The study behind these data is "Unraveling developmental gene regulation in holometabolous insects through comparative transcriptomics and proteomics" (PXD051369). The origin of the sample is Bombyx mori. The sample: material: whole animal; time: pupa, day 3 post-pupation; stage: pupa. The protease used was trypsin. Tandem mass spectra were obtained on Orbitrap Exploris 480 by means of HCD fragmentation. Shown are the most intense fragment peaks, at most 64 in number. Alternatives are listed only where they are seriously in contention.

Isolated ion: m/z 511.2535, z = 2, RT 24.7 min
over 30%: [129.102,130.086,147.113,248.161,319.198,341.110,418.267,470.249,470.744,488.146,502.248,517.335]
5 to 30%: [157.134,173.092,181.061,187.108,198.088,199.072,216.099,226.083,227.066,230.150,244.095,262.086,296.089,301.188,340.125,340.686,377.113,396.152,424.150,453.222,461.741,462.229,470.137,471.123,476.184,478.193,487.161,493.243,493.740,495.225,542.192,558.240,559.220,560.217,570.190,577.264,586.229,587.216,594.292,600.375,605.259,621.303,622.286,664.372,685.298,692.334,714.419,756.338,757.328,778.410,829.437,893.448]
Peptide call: QN(deam)NM(ox)VVATK
Confidence: 99%
Close rivals: none found
Elemental formula: C41H72N12O16S
Calculated mass: 1020.4910 Da
Share of listed intensity explained: 68%
Bonds covered: 8 of 8
Neutral mass: 1020.492 Da
Marked peaks: 129.102 is y1-18, 130.086 is y1-17, 147.113 is y1, 173.092 is internal AT, 216.099 is a2, 226.083 is b2-18, 227.066 is b2-17, 230.150 is y2-18, 244.095 is b2, 248.161 is y2, 262.086 is internal NM(ox), 301.188 is y3-18, 319.198 is y3, 340.125 is b3-18, 341.110 is b3-17, 377.113 is internal N(deam)NM(ox), 418.267 is y4, 476.184 is internal N(deam)NM(ox)V, 487.161 is b4-18, 488.146 is b4-17, 502.248 is precursor-18^2, 517.335 is y5, 586.229 is b5-18, 587.216 is b5-17, 600.375 is y6-64, 664.372 is y6, 685.298 is b6-18, 714.419 is y7-64, 756.338 is b7-18, 778.410 is y7, 829.437 is y8-64, 893.448 is y8